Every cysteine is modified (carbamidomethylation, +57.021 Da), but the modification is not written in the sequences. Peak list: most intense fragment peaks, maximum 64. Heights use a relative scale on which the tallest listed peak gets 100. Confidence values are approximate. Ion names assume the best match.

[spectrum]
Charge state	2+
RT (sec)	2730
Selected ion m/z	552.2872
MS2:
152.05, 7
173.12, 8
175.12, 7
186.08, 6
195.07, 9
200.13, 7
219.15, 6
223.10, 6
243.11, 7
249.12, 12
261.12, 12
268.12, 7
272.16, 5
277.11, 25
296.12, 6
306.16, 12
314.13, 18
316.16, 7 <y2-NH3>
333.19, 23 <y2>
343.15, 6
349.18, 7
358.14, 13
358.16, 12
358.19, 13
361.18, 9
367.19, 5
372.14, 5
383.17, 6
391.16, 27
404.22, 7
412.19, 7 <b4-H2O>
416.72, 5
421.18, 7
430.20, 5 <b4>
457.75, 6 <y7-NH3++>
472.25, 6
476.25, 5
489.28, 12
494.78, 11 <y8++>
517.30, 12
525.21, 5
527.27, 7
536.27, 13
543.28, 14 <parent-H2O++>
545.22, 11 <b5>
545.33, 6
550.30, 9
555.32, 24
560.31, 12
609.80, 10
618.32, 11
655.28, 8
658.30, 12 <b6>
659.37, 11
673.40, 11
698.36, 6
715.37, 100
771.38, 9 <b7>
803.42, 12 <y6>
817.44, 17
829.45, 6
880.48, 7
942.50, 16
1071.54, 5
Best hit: DGKEDLIWK
Certainty: confident
Mods: none; Elemental formula: C50H78N12O16; Theoretical neutral mass: 1102.5659 Da; Matched intensity: 16%; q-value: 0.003; Precursor neutral mass: 1102.560 Da; Specificity: one end was not made by the enzyme; Residues whose order the peaks leave open: G2-K3, W8-K9

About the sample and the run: The sample was digested using trypsin. Instrument | impact II.